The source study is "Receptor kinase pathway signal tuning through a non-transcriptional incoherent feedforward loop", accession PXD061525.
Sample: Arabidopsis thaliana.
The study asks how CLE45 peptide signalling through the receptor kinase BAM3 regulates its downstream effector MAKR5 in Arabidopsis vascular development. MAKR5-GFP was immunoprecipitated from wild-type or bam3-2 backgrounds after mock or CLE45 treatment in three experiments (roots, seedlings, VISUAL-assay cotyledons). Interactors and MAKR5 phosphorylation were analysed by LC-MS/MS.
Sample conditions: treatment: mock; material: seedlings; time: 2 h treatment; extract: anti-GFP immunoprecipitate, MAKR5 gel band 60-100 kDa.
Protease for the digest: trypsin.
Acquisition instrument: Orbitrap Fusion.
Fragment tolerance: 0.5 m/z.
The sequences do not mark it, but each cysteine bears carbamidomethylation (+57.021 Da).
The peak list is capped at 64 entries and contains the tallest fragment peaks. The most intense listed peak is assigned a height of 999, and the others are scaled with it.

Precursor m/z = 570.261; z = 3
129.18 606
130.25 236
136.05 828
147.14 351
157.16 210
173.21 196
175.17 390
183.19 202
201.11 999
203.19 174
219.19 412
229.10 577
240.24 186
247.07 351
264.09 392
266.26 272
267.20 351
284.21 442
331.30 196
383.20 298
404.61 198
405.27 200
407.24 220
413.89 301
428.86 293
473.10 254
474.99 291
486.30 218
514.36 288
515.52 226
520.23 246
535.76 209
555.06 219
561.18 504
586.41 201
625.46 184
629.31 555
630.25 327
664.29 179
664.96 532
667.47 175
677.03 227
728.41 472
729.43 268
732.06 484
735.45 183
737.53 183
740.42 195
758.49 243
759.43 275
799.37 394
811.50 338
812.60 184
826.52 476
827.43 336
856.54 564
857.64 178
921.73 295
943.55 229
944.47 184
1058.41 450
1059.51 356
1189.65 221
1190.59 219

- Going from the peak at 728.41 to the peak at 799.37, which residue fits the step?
  The observed gap, 70.96, agrees with the residue mass of alanine (A), 71.04.

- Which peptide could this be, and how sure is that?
  VEQYMDSGAVDMVHK
How sure: firm, 99%
Competing matches: none in contention

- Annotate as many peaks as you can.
  y1+: 147.14
y2+: 284.21
y3+: 383.20
y4+: 514.36
y5+: 629.31
y6+: 728.41
y7+: 799.37
y8+: 856.54
y8++: 428.86
y9+: 943.55
y10+: 1058.41
y11+: 1189.65
y12++: 677.03
b2+: 229.10
b4+: 520.23
y1-H2O+: 129.18
y2-H2O+: 266.26
y11-H2O++: 586.41
a2+: 201.11
y7+++ or y2-NH3+: 267.20
immonium Y: 136.05
y6+ iso1: 729.43
y8+ iso1: 857.64
y10+ iso1: 1059.51

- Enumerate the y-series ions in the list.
  y1, y2, y3, y4, y5, y6, y7, y8, y9, y10, y11 and y12.

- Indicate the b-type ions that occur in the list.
  b2 and b4.